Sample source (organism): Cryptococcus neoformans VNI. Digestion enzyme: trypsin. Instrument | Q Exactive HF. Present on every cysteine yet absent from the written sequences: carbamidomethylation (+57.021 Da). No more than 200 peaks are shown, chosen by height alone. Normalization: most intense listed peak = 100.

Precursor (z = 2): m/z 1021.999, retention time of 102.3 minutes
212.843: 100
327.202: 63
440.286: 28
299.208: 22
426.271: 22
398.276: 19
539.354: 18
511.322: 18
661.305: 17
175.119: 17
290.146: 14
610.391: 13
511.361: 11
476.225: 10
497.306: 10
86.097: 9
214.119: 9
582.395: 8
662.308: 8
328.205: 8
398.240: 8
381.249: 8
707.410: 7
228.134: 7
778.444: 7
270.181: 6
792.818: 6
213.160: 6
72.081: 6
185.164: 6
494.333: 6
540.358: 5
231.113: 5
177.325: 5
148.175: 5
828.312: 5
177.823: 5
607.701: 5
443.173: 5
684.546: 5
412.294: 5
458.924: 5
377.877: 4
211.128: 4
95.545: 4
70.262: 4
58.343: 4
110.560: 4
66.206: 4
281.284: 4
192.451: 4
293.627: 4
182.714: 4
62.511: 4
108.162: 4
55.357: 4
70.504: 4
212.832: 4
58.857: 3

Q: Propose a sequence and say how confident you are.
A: VGGLVLANACGPCIGQWDR (confident)

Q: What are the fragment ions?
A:
* 175.119 = y1
* 290.146 = y2
* 476.225 = y3
* 661.305 = y5
* 214.119 = b3
* 327.202 = b4
* 426.271 = b5
* 539.354 = b6
* 610.391 = b7
* 707.410 = b8-NH3
* 778.444 = b9-NH3
* 299.208 = a4
* 398.276 = a5
* 511.361 = a6
* 582.395 = a7
* 228.134 = int. GGL
* 270.181 = int. GLV
* 398.240 = int. VLAN
* 72.081 = imm V
* 86.097 = imm L/I
* 328.205 = b4 M+1
* 540.358 = b6 M+1
* 662.308 = y5 M+1

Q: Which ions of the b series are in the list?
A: b3, b4, b5, b6 and b7.

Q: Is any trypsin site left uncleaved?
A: Zero missed sites.